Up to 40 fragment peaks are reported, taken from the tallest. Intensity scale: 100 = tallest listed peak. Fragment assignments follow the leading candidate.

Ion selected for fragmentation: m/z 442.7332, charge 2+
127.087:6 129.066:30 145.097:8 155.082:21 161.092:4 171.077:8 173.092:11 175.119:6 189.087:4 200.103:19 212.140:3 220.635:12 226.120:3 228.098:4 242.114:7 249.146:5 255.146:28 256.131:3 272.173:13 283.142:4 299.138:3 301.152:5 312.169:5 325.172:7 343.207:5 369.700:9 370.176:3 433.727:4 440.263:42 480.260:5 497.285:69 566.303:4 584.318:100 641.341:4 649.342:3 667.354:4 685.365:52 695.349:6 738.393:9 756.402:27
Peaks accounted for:
175.119 → y_1 +R
272.173 → y_2 +P
343.207 → y_3 +A
440.263 → y_4 +P
497.285 → y_5 +G
249.146 → y_5++
584.318 → y_6 +S
685.365 → y_7 +T
756.402 → y_8 +A
129.066 → b_2 +GA
200.103 → b_3 +A
301.152 → b_4 +T
255.146 → y_2-NH3
480.260 → y_5-NH3
566.303 → y_6-H2O
667.354 → y_7-H2O
738.393 → y_8-H2O
369.700 → y_8-H2O++
283.142 → b_4-H2O
370.176 → b_5-H2O
433.727 → parent-H2O++
127.087 → int. GP-CO
145.097 → int. AT-CO
155.082 → int. GP
161.092 → int. TS-CO
171.077 → int. TS-H2O
173.092 → int. AT
189.087 → int. TS
226.120 → int. GPA
242.114 → int. SGP
Assignment: GAATSGPAPR
Posterior probability: 0.99
Competing matches: none
Formula: C36H61N13O13
Calculated mass: 883.4512 Da
Mass error: +0.8 ppm
Matched intensity: 91%
Bonds covered: 8 of 9
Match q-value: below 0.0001
Protein: N-acylneuraminate cytidylyltransferase (Cmas, A0A0R4J0B4)
Residues: 7-16
Precursor neutral mass: 883.452 Da
Order not fixed by the main ion series: G1-A2

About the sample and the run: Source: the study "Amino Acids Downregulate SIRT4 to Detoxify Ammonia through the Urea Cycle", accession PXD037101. organism=Mus musculus. The study asks how amino acids regulate ammonia removal and shows that SIRT4 removes lysine carbamylation from ornithine transcarbamylase (OTC K307) to inactivate it. These two runs are carbamyl-lysine-enriched peptide analyses of mouse liver, used to screen for carbamylated proteins. Experimental condition: material: liver; extract: carbamyl-lysine peptide immunoenrichment. The proteins had been digested by trypsin. Spectra from Orbitrap Fusion Lumos, fragmentation method HCD.